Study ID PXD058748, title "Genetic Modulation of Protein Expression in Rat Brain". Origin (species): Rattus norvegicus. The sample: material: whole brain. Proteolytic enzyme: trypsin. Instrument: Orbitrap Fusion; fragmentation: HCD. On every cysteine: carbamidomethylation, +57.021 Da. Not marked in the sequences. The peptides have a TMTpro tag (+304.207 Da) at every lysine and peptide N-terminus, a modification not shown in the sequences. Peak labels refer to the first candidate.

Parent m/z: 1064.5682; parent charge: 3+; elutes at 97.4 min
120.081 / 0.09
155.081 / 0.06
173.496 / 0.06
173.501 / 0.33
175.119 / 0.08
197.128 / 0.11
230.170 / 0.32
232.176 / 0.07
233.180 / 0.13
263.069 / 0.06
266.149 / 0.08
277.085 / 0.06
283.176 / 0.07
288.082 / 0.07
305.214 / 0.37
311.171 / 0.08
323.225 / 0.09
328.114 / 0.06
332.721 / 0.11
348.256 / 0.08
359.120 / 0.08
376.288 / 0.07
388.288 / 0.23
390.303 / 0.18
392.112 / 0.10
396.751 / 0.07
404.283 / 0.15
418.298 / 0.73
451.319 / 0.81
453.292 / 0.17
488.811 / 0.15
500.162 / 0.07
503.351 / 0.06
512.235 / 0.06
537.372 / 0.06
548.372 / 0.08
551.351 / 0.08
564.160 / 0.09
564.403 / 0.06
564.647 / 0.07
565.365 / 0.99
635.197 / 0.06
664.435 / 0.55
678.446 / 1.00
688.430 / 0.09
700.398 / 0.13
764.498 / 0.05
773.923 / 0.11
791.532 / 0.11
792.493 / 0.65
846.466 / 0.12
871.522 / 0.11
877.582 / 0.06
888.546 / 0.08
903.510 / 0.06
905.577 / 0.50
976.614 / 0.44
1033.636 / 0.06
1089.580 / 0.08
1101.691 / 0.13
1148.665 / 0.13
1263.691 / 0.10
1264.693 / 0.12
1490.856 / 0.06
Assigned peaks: 451.319 [y1 +K] | 678.446 [y3 +LN] | 791.532 [y4 +I] | 453.292 [y5++ +N] | 418.298 [b1 +L] | 565.365 [b2 +F] | 664.435 [b3 +V] | 792.493 [b4 +Q] | 905.577 [b5 +L] | 976.614 [b6 +A] | 1033.636 [b7 +G] | 1148.665 [b8 +D] | 1263.691 [b9 +D] | 1101.691 [y7-CH4SO] | 888.546 [b5-NH3] | 390.303 [a1] | 537.372 [a2] | 764.498 [a4] | 877.582 [a5] | 263.069 [internal DM(ox)] | 277.085 [internal M(ox)E] | 288.082 [internal GDD] | 359.120 [internal AGDD] | 392.112 [internal DM(ox)E] | 120.081 [immonium F] | 305.214 [cleaved tag] | 1264.693 [b9 isotope]
Peptide call: LFVQLAGDDM(ox)EVSATELM(ox)NILNK - firm
Matched intensity: 67%
Bond coverage: 13 of 22
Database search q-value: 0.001
Precursor neutral mass: 3190.683 Da
Order taken from the database: M10-M18, L21-N22